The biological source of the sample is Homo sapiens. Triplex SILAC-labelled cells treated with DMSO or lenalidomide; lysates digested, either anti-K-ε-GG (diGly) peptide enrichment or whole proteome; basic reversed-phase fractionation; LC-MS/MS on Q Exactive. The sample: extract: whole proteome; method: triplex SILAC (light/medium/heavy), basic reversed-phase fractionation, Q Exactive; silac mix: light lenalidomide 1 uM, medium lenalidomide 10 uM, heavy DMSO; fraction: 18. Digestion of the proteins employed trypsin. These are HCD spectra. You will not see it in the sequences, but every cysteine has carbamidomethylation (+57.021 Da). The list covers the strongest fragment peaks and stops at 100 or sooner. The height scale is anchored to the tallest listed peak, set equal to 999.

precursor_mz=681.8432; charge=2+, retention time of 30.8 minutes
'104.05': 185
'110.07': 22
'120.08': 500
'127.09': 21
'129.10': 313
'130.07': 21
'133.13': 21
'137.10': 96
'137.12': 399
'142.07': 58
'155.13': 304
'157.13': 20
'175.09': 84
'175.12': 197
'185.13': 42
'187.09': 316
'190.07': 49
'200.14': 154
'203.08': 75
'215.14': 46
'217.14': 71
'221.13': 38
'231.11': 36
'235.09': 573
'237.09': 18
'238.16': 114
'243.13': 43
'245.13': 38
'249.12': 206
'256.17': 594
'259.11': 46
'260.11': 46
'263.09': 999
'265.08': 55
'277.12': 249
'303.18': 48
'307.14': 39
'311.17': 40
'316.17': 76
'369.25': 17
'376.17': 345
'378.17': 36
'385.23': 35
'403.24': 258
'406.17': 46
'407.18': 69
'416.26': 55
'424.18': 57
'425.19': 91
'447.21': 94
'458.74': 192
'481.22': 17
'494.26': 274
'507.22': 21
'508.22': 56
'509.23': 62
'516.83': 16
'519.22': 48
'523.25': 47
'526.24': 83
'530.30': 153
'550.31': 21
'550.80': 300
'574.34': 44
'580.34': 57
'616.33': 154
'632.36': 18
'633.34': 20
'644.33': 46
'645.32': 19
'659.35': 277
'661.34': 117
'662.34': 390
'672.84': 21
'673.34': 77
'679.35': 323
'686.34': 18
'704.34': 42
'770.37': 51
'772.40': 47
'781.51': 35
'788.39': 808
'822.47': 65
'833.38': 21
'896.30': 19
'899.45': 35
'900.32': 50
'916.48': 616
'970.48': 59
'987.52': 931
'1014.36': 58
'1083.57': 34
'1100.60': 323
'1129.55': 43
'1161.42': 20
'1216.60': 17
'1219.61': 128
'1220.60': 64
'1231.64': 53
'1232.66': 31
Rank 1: MMIAKEENLQR 0.99
Formula: C56H99N17O18S2 | Mass error: -5.6 ppm | Species: Homo sapiens | Residues whose order the peaks leave open: none
Ion assignments:
175.12 y1
303.18 y2
416.26 y3
530.30 y4
659.35 y5
788.39 y6
916.48 y7
458.74 y7++
987.52 y8
494.26 y8++
1100.60 y9
550.80 y9++
1231.64 y10
616.33 y10++
263.09 b2
376.17 b3
447.21 b4
704.34 b6
833.38 b7
770.37 y6-H2O
899.45 y7-NH3
970.48 y8-NH3
1083.57 y9-NH3
686.34 b6-H2O
235.09 a2
672.84 precursor-H2O++
157.13 int IA-CO
185.13 int IA
200.14 int AK
217.14 int MI-CO
245.13 int MI
316.17 int MIA
104.05 M immonium